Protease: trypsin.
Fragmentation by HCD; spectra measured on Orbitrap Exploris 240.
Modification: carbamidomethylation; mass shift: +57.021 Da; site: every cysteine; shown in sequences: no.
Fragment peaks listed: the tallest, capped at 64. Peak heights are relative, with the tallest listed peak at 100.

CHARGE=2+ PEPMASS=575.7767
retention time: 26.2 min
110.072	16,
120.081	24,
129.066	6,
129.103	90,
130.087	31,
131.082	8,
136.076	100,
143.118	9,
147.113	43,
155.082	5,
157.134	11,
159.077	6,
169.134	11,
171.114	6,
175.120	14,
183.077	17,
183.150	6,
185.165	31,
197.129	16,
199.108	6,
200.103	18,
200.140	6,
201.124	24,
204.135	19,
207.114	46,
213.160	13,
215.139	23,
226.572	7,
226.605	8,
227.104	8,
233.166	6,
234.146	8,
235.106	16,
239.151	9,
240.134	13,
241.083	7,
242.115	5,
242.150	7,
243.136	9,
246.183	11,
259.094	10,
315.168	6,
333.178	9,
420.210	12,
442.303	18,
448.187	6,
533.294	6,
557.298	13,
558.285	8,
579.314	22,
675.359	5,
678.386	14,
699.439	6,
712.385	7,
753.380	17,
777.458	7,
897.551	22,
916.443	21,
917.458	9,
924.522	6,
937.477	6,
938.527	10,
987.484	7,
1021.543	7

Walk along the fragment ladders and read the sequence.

At charge 2+, a precursor m/z of 575.7767 gives a neutral mass of 1149.539 Da.

Series: y; read from: C-terminus; start: water plus a proton (19.018):
y1 147.113: +128.095 = K
y ion 333.178: +186.065 = a gap, perhaps W, or A + D, or E + G
y ion 420.210: +87.032 = S
y ion 533.294: +113.084 = L/I
y ion 753.380: +220.086 = a gap, perhaps G + Y
y ion 916.443: +163.063 = Y
y ion 987.484: +71.041 = A
MH+ minus the last y ion: 163.06 = Y

Reading, N- to C-terminus: YAY<gap 220.086>LS<gap 186.065>K (unresolved stretches are given as masses). L = Leu or Ile.

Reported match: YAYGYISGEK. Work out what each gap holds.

220.086: GY, 220.085 by calculation
186.065: GE, 186.064 by calculation
Total: 1149.534 Da calculated, 1149.539 Da from the precursor.

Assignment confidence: confident, 99%
Explained peaks: 136.076 = Imm-Y, 129.103 = y1-18, 207.114 = a2, 147.113 = y1, 130.087 = y1-17, 916.443 = y8, 753.380 = y7, 235.106 = b2, 420.210 = y4, 333.178 = y3, 987.484 = y9, 315.168 = y3-18, 533.294 = y5